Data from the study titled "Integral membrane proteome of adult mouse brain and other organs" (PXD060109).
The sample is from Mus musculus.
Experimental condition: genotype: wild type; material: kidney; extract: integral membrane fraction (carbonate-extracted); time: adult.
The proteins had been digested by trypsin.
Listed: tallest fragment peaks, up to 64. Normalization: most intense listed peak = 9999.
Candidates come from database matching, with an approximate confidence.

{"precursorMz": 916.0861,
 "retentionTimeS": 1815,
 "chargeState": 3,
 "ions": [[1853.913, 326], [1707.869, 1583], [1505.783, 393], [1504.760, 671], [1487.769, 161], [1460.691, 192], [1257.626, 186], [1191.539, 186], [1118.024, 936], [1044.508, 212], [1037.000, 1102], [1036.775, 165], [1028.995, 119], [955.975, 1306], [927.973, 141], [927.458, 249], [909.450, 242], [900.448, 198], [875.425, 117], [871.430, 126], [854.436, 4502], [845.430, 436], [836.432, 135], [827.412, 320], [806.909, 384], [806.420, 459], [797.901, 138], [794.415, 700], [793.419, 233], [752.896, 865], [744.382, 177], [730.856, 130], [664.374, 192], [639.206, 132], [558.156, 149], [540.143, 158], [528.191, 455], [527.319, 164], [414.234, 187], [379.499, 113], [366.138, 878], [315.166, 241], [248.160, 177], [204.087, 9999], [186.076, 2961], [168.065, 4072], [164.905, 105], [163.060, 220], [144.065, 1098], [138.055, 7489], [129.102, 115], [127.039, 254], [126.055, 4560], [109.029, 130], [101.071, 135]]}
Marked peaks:
248.160: y2+
315.166: b3+
414.234: b4+
527.319: b5+
664.374: b6+
793.419: b7+
1044.508: b10+
1257.626: b12+
129.102: y1-H2O+
138.055: oxonium HexNAc fragment
144.065: oxonium HexNAc fragment
168.065: oxonium HexNAc-2H2O
186.076: oxonium HexNAc-H2O
204.087: oxonium HexNAc
366.138: oxonium HexHexNAc
528.191: oxonium Hex2HexNAc
752.896: Y0++
854.436: Y1++
927.458: Y1+Fuc++
955.975: Y2++
1028.995: Y2+Fuc++
1037.000: Y3++
1118.024: Y4++
1504.760: Y0+
1707.869: Y1+
1853.913: Y1+Fuc+
101.071: immonium Q
Sequences that fit:
- VSQVLHEGGHN[Glycan:HexNAc3Hex3Fuc1]VTK (fairly confident, 90%)
Mods: an N-glycan of composition HexNAc3Hex3Fuc1 on N11; Elemental formula: C112H184N24O55; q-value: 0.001; Neutral mass: 2745.236 Da